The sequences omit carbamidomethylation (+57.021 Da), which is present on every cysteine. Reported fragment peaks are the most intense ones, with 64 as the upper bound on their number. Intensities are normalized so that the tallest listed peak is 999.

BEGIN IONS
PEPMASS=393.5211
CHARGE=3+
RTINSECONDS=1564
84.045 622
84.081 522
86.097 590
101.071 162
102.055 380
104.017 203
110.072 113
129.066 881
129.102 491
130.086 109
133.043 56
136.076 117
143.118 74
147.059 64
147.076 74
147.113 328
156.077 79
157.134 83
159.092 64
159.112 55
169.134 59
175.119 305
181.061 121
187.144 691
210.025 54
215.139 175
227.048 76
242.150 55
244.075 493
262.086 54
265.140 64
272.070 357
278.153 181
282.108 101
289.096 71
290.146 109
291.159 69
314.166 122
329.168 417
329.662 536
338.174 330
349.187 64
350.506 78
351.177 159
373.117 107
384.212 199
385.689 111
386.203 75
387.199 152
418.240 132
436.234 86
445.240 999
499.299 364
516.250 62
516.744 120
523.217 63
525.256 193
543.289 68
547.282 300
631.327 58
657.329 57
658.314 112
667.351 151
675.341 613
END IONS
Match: ECTIQEKDR
Reliability: 0.99
Monoisotopic mass: 1177.5397 Da; Precursor error: +1.5 ppm; Protein match: PHD finger-like domain-containing protein 5A (PHF5A, Q7RTV0); Protein's organism: Homo sapiens; Measured neutral mass: 1177.541 Da
Assignments: 84.045 (imm E-18), 84.081 (imm K-17), 86.097 (imm L/I), 101.071 (imm Q), 102.055 (a1), 133.043 (imm C(cam)), 175.119 (y1), 187.144 (int(TI-28)), 215.139 (int(TI)), 242.150 (int(IQ)), 262.086 (a2), 265.140 (y4-18^2), 272.070 (b2-18), 290.146 (y2), 329.168 (y5-18^2), 329.662 (y5-17^2), 338.174 (y5^2), 350.506 (y8^3), 373.117 (b3-18), 386.203 (y6-17^2), 418.240 (y3), 436.234 (y7-18^2), 445.240 (y7^2), 516.250 (y8-18^2), 516.744 (y8-17^2), 525.256 (y8^2), 547.282 (y4), 657.329 (y5-18), 658.314 (y5-17), 675.341 (y5)

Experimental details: The sample was prepared from Homo sapiens. Precursors were fragmented using HCD.